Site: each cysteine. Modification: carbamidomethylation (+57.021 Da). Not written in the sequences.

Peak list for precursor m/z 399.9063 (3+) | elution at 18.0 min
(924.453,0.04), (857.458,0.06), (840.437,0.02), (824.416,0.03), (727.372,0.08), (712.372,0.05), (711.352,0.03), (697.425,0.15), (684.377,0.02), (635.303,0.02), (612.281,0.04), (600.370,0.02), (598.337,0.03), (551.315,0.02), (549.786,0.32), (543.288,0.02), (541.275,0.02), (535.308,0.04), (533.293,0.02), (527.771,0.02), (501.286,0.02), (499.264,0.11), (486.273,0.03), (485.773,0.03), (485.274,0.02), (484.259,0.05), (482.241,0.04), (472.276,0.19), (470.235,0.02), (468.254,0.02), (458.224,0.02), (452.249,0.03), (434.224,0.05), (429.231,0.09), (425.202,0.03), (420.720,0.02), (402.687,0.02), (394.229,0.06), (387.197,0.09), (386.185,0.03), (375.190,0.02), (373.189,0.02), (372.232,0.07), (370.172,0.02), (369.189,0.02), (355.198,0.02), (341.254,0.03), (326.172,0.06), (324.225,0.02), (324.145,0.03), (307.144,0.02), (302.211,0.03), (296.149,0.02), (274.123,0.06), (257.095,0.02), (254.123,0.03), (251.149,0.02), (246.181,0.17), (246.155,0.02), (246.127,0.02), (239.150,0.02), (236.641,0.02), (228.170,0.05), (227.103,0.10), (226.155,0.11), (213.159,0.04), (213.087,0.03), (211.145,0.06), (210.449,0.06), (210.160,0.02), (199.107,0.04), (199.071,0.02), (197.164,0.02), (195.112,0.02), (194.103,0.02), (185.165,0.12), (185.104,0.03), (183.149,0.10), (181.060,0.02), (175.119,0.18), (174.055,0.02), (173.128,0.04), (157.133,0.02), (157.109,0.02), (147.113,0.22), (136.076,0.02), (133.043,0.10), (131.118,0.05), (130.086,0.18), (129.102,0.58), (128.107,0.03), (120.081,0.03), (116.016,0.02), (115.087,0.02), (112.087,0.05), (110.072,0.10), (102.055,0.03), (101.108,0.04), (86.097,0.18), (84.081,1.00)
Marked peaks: 147.113: y1 +K, 246.181: y2 +V, 472.276: y4 +PE, 236.641: y4(2+), 600.370: y5 +K, 697.425: y6 +P, 857.458: y7 +C, 429.231: y7(2+), 485.773: y8(2+) +I, 535.308: y9(2+) +V, 228.170: b2 +KV, 341.254: b3 +I, 501.286: b4 +C, 251.149: b4(2+), 598.337: b5 +P, 129.102: y1-H2O, 130.086: y1-NH3, 840.437: y7-NH3, 420.720: y7-NH3(2+), 210.160: b2-H2O, 211.145: b2-NH3, 324.225: b3-NH3, 484.259: b4-NH3, 468.254: b8-NH3(2+), 101.108: a1, 394.229: parent-NH3(3+), 326.172: internal-PEV, 355.198: internal-KPE, 373.189: internal-VIC, 386.185: internal-CPK, 452.249: internal-PKPE, 551.315: internal-PKPEV, 84.081: immonium K-NH3, 86.097: immonium L/I, 102.055: immonium E, 133.043: immonium C(cam), 486.273: y8(2+)+i
Candidate peptides:
1) KVICPKPEVK	99%
Mass error: +1.6 ppm
Explained intensity: 57%
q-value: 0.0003
Precursor neutral mass: 1196.697 Da

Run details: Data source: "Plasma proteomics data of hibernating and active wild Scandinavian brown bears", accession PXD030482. The origin of the sample is Ursus arctos arctos. Experimental condition: material: blood plasma (EDTA); extract: 50K MWCO filter permeate. The protein sample was treated with trypsin for digestion. MS2 spectra: HCD, acquired on Q Exactive HF.